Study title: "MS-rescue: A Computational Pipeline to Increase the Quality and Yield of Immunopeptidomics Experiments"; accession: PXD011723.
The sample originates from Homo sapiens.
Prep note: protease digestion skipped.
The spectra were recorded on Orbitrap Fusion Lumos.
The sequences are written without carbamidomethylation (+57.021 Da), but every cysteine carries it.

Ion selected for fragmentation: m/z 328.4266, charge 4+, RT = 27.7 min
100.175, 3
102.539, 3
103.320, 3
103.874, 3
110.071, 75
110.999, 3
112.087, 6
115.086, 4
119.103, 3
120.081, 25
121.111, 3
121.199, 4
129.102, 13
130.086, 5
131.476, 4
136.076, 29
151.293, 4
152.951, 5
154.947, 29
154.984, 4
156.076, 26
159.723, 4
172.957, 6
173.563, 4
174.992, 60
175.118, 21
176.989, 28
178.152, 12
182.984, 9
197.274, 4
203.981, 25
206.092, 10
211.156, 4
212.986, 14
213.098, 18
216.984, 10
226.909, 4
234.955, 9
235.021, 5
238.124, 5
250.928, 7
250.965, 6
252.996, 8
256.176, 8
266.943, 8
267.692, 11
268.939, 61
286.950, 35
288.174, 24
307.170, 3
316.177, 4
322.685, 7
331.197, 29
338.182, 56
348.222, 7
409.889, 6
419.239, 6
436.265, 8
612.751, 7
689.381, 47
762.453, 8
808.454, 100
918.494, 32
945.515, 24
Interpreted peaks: 175.118 is y1 +R, 338.182 is y2 +Y, 238.124 is y3^2+ +H, 256.176 is b2 +RV, 419.239 is b3 +Y, 288.174 is b4^2+ +R, 689.381 is b5 +N, 120.081 is b2-NH3^2+, 110.071 is H immonium, 112.087 is R-NH3 immonium, 136.076 is Y immonium
ID: RVYRNFHYR
Match probability: 0.99
Other possibilities: none
PTMs: none | Formula: C60H87N21O13 | Share of listed intensity explained: 30% | Order taken from the database: R1-V2